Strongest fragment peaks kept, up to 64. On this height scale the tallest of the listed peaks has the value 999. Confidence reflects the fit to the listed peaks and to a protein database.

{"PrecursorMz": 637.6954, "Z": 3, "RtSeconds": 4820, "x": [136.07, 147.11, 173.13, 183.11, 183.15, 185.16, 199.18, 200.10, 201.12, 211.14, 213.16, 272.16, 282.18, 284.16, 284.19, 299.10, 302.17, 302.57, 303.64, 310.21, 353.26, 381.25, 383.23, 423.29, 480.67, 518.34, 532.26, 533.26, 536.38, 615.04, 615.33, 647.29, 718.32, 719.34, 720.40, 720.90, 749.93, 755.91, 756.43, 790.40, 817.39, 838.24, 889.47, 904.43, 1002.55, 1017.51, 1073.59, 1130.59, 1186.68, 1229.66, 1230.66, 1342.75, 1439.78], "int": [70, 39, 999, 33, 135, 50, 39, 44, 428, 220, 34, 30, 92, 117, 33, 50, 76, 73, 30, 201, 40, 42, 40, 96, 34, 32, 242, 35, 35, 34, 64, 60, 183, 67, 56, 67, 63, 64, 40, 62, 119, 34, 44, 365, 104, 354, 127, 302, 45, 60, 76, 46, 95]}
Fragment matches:
y4	532.26
y5	647.29
y6	718.32
y7	817.39
y8	904.43
y9	1017.51
y10	1130.59
y11	1229.66
y11(2+)	615.33
y12	1342.75
y13	1439.78
y13(2+)	720.40
y14(2+)	755.91
b2	201.12
b3	302.17
b2-H2O	183.11
b3-H2O	284.16
b4-H2O	383.23
b15-H2O(2+)	749.93
a2	173.13
int(PL-CO)	183.15
int(LV-CO)	185.16
int(PL)	211.14
int(LV)	213.16
int(TVA)	272.16
int(APL)	282.18
int(PLV)	310.21
int(VAPL)	381.25
int(PLVL)	423.29
int(PLVLL)	536.38
immonium Y	136.07
y11 iso1	1230.66
Candidate sequences:
  TVTVAPLVLLSVADHYGR (99%)
Chemical formula: C87H143N23O25; Intensity explained: 82%; Bonds covered: 13 of 17; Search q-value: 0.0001; Organism: Aspergillus brasiliensis; Residues the ladder does not order: T1-V2, H15-R18
Probable co-eluting peptide: DGSGVGAALIALVASKEEAR (3+, m/z 638.68): y7 790.40, y8 889.47, y9 1002.55, y10 1073.59, y11 1186.68

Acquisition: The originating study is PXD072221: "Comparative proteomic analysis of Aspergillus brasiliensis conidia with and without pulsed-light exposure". The specimen is from Aspergillus brasiliensis CBS 101740. Recorded for this sample: strain: CBS 101740; material: conidia; treatment: untreated control; dose: 0 J/cm2. The protease used was trypsin. The instrument was Q Exactive HF.